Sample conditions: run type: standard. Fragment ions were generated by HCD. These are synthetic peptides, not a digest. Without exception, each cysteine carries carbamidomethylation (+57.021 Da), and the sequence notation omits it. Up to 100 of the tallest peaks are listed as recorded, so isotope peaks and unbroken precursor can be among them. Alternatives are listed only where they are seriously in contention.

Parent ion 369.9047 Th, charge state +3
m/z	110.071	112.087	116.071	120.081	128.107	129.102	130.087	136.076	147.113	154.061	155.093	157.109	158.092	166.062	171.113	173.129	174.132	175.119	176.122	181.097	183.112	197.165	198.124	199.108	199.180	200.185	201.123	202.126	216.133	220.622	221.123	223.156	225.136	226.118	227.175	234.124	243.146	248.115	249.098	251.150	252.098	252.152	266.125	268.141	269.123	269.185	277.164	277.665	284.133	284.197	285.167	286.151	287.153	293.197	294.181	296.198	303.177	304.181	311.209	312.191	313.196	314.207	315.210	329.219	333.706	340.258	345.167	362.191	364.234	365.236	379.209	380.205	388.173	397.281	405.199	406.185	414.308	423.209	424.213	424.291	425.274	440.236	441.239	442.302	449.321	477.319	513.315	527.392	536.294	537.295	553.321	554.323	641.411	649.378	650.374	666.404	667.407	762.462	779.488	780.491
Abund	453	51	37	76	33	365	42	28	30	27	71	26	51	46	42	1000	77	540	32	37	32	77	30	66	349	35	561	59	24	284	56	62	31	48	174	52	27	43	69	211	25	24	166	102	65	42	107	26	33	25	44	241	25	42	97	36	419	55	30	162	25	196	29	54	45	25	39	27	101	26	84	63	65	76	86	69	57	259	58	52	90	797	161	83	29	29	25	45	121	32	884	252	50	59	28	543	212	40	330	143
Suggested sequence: KSLLILHQR
Conf.: very high
Not ruled out: none
Mods: none
Molecular formula: C50H90N16O12
Precursor mass error: -0.1 ppm
Explained intensity: 82%
Observed mass: 1106.692 Da
Residues the ladder does not order: K1-S2
Fragment matches: y1 at 175.119, y2 at 303.177, y3 at 440.236, y3++ at 220.622, y4 at 553.321, y4++ at 277.164, y5 at 666.404, y5++ at 333.706, y6 at 779.488, b2 at 216.133, b3 at 329.219, b4 at 442.302, y1-H2O at 157.109, y1-NH3 at 158.092, y2-H2O at 285.167, y2-NH3 at 286.151, y3-NH3 at 423.209, y4-NH3 at 536.294, y5-NH3 at 649.378, y6-NH3 at 762.462, b2-H2O at 198.124, b2-NH3 at 199.108, b3-H2O at 311.209, b3-NH3 at 312.191, b4-H2O at 424.291, b4-NH3 at 425.274, a4 at 414.308, internal SL-CO at 173.129, internal SL-H2O at 183.112, internal LL-CO at 199.180, internal SL at 201.123, internal LH-CO at 223.156, internal LL at 227.175, internal LH at 251.150, internal HQ at 266.125, internal SLL-H2O at 296.198, internal SLL at 314.207, internal LLI at 340.258, internal ILH at 364.234, internal LHQ at 379.209, internal LILH at 477.319, Imm-H at 110.071, Imm-R-NH3 at 112.087, internal SL-CO 13C at 174.132, y1 13C at 176.122, internal LL-CO 13C at 200.185, internal SL 13C at 202.126, y3++ 13C at 221.123, internal LH 13C at 252.152, y4++ 13C at 277.665, y2-NH3 13C at 287.153, y2 13C at 304.181, b3-NH3 13C at 313.196, internal SLL 13C at 315.210, internal ILH 13C at 365.236, y3-NH3 13C at 424.213, y3 13C at 441.239, y4-NH3 13C at 537.295, y4 13C at 554.323, y5 13C at 667.407, y6 13C at 780.491